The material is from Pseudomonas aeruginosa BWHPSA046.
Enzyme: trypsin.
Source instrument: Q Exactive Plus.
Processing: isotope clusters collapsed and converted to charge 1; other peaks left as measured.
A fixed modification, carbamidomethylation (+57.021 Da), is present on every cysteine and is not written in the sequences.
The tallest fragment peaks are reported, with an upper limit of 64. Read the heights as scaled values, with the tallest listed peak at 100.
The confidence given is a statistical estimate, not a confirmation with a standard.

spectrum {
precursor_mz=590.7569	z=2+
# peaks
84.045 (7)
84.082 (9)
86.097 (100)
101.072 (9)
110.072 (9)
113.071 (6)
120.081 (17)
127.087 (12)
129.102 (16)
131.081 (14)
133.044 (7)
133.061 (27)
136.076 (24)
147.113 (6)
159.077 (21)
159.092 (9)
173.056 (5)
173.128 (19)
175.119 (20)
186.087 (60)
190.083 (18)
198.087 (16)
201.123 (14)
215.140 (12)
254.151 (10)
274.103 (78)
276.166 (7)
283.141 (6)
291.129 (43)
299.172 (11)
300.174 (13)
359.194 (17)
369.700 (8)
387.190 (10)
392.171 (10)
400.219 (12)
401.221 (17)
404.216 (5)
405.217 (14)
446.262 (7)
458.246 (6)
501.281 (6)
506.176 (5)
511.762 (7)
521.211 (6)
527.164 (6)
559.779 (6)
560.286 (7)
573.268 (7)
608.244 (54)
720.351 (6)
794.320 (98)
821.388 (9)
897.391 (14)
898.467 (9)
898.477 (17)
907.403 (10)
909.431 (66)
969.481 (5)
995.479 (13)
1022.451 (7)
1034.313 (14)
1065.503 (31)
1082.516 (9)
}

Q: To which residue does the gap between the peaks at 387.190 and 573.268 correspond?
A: It works out to 186.078, which fits tryptophan (W) (residue mass 186.079).

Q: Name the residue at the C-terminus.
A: Arginine [R].

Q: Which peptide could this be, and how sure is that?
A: TGDIWSEGCR
Confidence in the match: very high
Other contenders: none close

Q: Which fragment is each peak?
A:
- 84.045: imm E-18
- 86.097: imm L/I
- 131.081: a2
- 133.044: imm C(cam)
- 159.077: b2
- 159.092: imm W
- 175.119: y1
- 274.103: b3
- 359.194: a4
- 387.190: b4
- 392.171: y3
- 521.211: y4
- 573.268: b5
- 608.244: y5
- 794.320: y6
- 907.403: y7
- 1022.451: y8

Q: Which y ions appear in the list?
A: y1, y3, y4, y5, y6, y7 and y8.

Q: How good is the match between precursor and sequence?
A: Theoretical m/z = 590.7562, thus error = +1.2 ppm.

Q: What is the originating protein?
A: 3-isopropylmalate dehydrogenase (leuB, Q51375), residues 333 to 342.

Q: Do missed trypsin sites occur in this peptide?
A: Missed cleavages: none.